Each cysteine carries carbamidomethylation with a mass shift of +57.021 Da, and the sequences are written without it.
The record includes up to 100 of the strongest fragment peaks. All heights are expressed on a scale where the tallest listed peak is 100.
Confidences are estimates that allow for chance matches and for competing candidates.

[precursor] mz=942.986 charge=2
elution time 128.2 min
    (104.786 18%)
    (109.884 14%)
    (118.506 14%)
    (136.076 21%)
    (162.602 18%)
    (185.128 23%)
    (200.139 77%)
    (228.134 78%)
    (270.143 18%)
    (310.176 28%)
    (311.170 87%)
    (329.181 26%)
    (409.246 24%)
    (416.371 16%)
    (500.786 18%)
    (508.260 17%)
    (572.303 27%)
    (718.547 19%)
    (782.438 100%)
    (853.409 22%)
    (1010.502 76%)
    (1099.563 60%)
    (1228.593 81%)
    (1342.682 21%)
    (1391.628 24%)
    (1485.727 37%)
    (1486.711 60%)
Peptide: NLTAGSLESTEPIYVYK (confidence 99%)
Mods: none; Chemical formula: C85H133N19O29; Explained intensity: 63%; Protein: Pyridoxal-dependent decarboxylase domain-containing protein 1 (PDXDC1, Q6P996); Residues: 664-680; Taxon: Homo sapiens; Observed mass: 1883.957 Da
Fragment ions:
mz,ion
136.076,Imm-Y
200.139,a2
228.134,b2
310.176,y2
311.170,b3-H2O
329.181,b3
409.246,y3
572.303,y4
782.438,y6
1099.563,y9
1228.593,y10
1485.727,y13

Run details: The sample originates from Homo sapiens. The sample: method: Q Exactive, LC-MS/MS. Dissociation method: HCD.